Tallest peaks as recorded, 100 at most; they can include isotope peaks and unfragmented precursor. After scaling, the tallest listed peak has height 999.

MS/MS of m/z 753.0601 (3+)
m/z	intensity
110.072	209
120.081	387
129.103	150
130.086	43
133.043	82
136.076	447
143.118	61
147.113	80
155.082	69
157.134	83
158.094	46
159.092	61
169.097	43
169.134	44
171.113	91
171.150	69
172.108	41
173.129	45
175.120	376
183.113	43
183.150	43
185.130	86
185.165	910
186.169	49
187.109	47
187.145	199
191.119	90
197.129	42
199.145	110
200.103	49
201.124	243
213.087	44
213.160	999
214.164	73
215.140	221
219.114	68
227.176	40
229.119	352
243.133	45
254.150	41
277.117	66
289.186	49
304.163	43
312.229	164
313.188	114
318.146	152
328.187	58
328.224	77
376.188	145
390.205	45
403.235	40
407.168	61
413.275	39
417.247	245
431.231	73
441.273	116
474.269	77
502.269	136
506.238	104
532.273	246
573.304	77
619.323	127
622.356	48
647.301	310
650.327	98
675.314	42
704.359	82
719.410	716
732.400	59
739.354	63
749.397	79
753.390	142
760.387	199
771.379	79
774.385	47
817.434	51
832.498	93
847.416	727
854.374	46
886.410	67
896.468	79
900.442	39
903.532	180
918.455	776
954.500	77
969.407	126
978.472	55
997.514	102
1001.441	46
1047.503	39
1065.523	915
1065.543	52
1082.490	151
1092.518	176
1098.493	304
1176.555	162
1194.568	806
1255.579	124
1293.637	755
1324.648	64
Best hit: TKADC[Carbamidomethyl]VVGFGGYVALPGYLAAK, confident
Elemental formula: C104H161N25O29S
Intensity explained: 18%
Organism: Streptomyces rimosus
Measured neutral mass: 2256.158 Da
Peak assignments: 120.081 imm F | 129.103 y1-H2O | 130.086 y1-NH3 | 133.043 imm C(cam) | 136.076 imm Y | 147.113 y1 | 201.124 y2-NH3 | 289.186 y3 | 622.356 y6 | 675.314 b6 | 719.410 y7 | 774.385 b7 | 832.498 y8 | 903.532 y9 | 978.472 b9 | 1092.518 b11 | 1255.579 b12

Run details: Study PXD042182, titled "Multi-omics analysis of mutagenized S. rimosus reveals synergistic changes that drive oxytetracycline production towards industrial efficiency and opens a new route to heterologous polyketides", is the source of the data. In terms of species, the sample is from Streptomyces rimosus subsp. rimosus. Sample conditions: material: cells. The peptides result from digestion with trypsin. The spectra were recorded on Q Exactive HF. Fragments with a clear isotope pattern were recalculated as singly charged ions.